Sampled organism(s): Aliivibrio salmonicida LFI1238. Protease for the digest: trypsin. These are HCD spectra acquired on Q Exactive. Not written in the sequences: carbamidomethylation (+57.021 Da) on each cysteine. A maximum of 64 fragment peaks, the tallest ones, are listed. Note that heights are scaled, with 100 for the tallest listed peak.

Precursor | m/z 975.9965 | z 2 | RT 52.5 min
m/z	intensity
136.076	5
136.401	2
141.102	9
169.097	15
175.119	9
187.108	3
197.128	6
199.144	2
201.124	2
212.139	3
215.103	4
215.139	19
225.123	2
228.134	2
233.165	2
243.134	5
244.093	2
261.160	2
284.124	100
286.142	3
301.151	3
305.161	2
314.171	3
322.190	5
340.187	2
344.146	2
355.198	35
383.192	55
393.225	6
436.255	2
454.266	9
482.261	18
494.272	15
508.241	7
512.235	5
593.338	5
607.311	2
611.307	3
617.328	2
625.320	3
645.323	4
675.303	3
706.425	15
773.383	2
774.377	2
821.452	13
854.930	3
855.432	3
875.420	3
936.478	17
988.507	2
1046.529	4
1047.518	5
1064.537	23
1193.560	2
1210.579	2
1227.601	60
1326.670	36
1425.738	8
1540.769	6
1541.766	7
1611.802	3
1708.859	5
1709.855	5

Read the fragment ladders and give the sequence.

In neutral form, the 2+ precursor at m/z 975.9965 has a mass of 1949.978 Da.

y ladder from the C-terminus, baseline water + proton = 19.018:
y1 175.119: +156.101 = R
y2 322.190: +147.071 = F
y3 393.225: +71.035 = A
y4 494.272: +101.047 = T
y5 593.338: +99.066 = V
y6 706.425: +113.087 = L/I
y7 821.452: +115.027 = D
y8 936.478: +115.026 = D
y9 1064.537: +128.059 = Q
y10 1227.601: +163.064 = Y
y11 1326.670: +99.069 = V
y12 1425.738: +99.068 = V
y13 1540.769: +115.031 = D
y14 1611.802: +71.033 = A
y15 1708.859: +97.057 = P
How far from the last y ion to MH+? 242.13 = a gap consistent with E + L/I, or K + N

Stepping through the b ions from the N-terminus, beginning from a proton (1.007):
b2 243.134: +242.127 = a gap consistent with E + L/I, or K + N
b3 340.187: +97.053 = P
b? 625.320: +285.133 = a gap consistent with E + R, or V + W

Together the steps give {242.127}PADVVYQDDLVTAFR, with each open stretch written as its mass. Read L as L or I.

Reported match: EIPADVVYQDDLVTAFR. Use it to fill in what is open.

The gap of 242.127 is EI, calculated 242.127.
The peptide's calculated mass is 1949.973 Da.

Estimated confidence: 99%
Explained peaks: 136.076 imm. Y; 141.102 int(PA-CO); 169.097 int(PA); 175.119 y(1); 187.108 int(DV-CO); 199.144 int(VV); 201.124 int(VT); 215.103 int(DV); 215.139 a(2); 225.123 b(2)-H2O; 243.134 b(2); 244.093 int(QD); 284.124 int(PAD); 286.142 int(ADV); 305.161 y(2)-NH3; 314.171 int(DVV); 322.190 y(2); 340.187 b(3); 344.146 int(DDL); 383.192 int(PADV); 393.225 y(3); 482.261 int(PADVV); 494.272 y(4); 508.241 b(5)-H2O; 593.338 y(5); 607.311 b(6)-H2O; 625.320 b(6); 645.323 int(PADVVY); 706.425 y(6); 821.452 y(7); 854.930 y(15)²⁺; 855.432 y(15)²⁺+i; 936.478 y(8); 1046.529 y(9)-H2O; 1047.518 y(9)-NH3; 1064.537 y(9); 1210.579 y(10)-NH3; 1227.601 y(10); 1326.670 y(11); 1425.738 y(12); 1540.769 y(13); 1541.766 y(13)+i; 1611.802 y(14); 1708.859 y(15); 1709.855 y(15)+i